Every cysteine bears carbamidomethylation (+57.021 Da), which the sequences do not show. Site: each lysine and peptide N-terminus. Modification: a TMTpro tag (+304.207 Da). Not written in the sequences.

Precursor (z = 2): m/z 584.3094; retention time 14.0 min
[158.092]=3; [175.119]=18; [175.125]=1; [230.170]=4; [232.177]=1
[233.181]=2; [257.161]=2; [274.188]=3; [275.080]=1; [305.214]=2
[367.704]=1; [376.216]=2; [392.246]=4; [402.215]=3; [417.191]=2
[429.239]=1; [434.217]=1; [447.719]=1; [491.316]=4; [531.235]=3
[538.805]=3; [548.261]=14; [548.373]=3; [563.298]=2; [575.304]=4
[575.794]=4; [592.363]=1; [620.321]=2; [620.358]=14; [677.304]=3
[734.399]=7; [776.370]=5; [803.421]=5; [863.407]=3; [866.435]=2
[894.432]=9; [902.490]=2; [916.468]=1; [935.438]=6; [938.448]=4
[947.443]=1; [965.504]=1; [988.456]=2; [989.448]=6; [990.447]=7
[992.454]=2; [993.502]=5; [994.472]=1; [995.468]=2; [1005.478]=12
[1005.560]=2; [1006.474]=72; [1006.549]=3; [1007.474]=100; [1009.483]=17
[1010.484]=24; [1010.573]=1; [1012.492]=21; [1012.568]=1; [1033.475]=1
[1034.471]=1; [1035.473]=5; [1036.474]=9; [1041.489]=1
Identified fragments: 158.092: y1-17, 175.119: y1, 257.161: y2-17, 274.188: y2, 305.214: tag ion, 392.246: b1, 417.191: y3-17, 434.217: y3, 491.316: b2, 531.235: y4-17, 548.261: y4, 575.304: p-18(2+), 575.794: p-17(2+), 592.363: a3, 620.358: b3, 677.304: y5, 734.399: b4, 776.370: y6, 866.435: a5, 894.432: b5, 965.504: a6, 993.502: b6
Candidates: {"SVENCVR": 0.99}
Molecular formula: C41[13C]7H83N13[15N]2O16S | Calculated mass: 1166.6038 Da | Error: +0.3 ppm | Explained intensity: 24% | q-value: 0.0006 | From protein: Talin-2 (Tln2, Q71LX4) | Organism: Mus musculus

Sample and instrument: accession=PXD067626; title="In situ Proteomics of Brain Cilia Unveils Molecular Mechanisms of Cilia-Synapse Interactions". Sample species: Mus musculus. Experimental condition: extract: streptavidin-enriched biotinylated proteins; fraction: fraction 3. Peptides were produced with trypsin as the protease. Fragmentation was done with HCD.